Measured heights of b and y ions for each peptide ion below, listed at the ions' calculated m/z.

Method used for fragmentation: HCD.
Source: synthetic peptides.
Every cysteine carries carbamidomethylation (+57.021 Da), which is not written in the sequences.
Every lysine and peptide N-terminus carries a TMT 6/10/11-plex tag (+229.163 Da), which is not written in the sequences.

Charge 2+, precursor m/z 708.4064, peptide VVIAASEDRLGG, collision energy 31
> 246.145 6 "y(3)+"
> 329.239 100 "b(1)+"
> 402.246 70 "y(4)+"
> 428.307 80 "b(2)+"
> 517.273 62 "y(5)+"
> 541.391 52 "b(3)+"
> 585.838 51 "b(9)++"
> 612.428 36 "b(4)+"
> 642.380 11 "b(10)++"
> 646.315 5 "y(6)+"
> 683.465 34 "b(5)+"
> 733.348 17 "y(7)+"
> 770.497 12 "b(6)+"
> 804.385 23 "y(8)+"
> 875.422 44 "y(9)+"
> 899.540 24 "b(7)+"
> 988.506 42 "y(10)+"
> 1014.567 34 "b(8)+"
> 1087.574 75 "y(11)+"

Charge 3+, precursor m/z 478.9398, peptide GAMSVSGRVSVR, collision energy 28
> 175.119 90 "y(1)+"
> 274.187 5 "y(2)+"
> 287.192 5 "b(1)+"
> 308.698 1 "y(5)++"
> 337.209 6 "y(6)++"
> 358.229 26 "b(2)+"
> 361.219 19 "y(3)+"
> 380.725 4 "y(7)++"
> 430.259 5 "y(8)++"
> 460.288 32 "y(4)+"
> 473.775 7 "y(9)++"
> 488.266 26 "b(8)++"
> 489.269 44 "b(3)+"
> 537.800 4 "b(9)++"
> 539.295 10 "y(10)++"
> 574.814 8 "y(11)++"
> 576.301 100 "b(4)+"
> 581.316 45 "b(10)++"
> 630.850 48 "b(11)++"
> 675.370 26 "b(5)+"
> 760.442 4 "y(7)+"
> 762.402 7 "b(6)+"
> 819.423 5 "b(7)+"
> 946.543 1 "y(9)+"
> 1074.593 1 "b(9)+"
> 1077.583 2 "y(10)+"

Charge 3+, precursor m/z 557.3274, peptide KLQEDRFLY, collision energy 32
> 182.081 29 "y(1)+"
> 294.218 29 "b(1)++"
> 295.165 10 "y(2)+"
> 350.760 21 "b(2)++"
> 414.789 24 "b(3)++"
> 479.310 46 "b(4)++"
> 536.824 100 "b(5)++"
> 587.428 7 "b(1)+"
> 598.335 56 "y(4)+"
> 688.409 7 "b(7)++"
> 713.362 38 "y(5)+"
> 744.951 11 "b(8)++"
> 842.404 21 "y(6)+"
> 970.463 24 "y(7)+"
> 1083.547 25 "y(8)+"